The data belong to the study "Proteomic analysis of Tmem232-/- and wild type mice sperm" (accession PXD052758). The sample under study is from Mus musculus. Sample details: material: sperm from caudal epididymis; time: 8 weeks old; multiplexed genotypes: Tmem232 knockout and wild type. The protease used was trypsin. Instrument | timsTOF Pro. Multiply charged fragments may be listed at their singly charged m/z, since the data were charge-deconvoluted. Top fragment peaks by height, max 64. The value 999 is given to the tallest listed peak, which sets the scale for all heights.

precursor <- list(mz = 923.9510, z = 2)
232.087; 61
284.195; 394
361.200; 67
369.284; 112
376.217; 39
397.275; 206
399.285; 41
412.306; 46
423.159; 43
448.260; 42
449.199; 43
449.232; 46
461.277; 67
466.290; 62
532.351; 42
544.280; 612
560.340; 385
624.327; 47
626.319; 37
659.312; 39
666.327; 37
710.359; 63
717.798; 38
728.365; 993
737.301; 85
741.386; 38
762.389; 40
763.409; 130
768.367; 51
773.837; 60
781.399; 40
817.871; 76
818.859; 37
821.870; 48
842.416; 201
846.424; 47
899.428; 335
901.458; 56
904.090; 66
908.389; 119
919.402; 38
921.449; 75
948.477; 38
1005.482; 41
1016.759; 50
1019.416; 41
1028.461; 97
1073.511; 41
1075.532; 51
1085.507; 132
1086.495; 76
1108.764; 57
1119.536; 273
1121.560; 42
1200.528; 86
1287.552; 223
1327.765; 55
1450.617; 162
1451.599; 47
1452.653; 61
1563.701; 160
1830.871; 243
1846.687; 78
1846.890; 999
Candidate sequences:
* IVALYSDGEGNPSPSQGR: very high
Modified residues: none | Molecular formula: C78H123N23O29 | Monoisotopic mass: 1845.8857 Da | Precursor mass error: +0.9 ppm | Backbone bonds with an ion: 11 of 17 | Protein's organism: Mus musculus | Cleavage: one end was not made by the enzyme | Residues the ladder does not order: I1-V2, P12-S13, P14-R18
Assigned peaks:
232.087; 61 <?>
284.195; 394 <b3>
361.200; 67 <?>
369.284; 112 <a4>
376.217; 39 <?>
397.275; 206 <b4>
399.285; 41 <?>
412.306; 46 <?>
423.159; 43 <?>
448.260; 42 <?>
449.199; 43 <?>
449.232; 46 <?>
461.277; 67 <?>
466.290; 62 <?>
532.351; 42 <a5>
544.280; 612 <y5>
560.340; 385 <b5>
624.327; 47 <?>
626.319; 37 <?>
659.312; 39 <?>
666.327; 37 <?>
710.359; 63 <y7-H2O>
717.798; 38 <?>
728.365; 993 <y7>
737.301; 85 <?>
741.386; 38 <?>
762.389; 40 <b7>
763.409; 130 <?>
768.367; 51 <?>
773.837; 60 <y15-NH3^2>
781.399; 40 <?>
817.871; 76 <y16^2>
818.859; 37 <?>
821.870; 48 <?>
842.416; 201 <y8>
846.424; 47 <?>
899.428; 335 <y9>
901.458; 56 <?>
904.090; 66 <?>
908.389; 119 <?>
919.402; 38 <?>
921.449; 75 <?>
948.477; 38 <b9>
1005.482; 41 <b10>
1016.759; 50 <?>
1019.416; 41 <?>
1028.461; 97 <y10>
1073.511; 41 <?>
1075.532; 51 <?>
1085.507; 132 <y11>
1086.495; 76 <?>
1108.764; 57 <?>
1119.536; 273 <b11>
1121.560; 42 <?>
1200.528; 86 <y12>
1287.552; 223 <y13>
1327.765; 55 <?>
1450.617; 162 <y14>
1451.599; 47 <?>
1452.653; 61 <?>
1563.701; 160 <y15>
1830.871; 243 <?>
1846.687; 78 <?>
1846.890; 999 <precursor>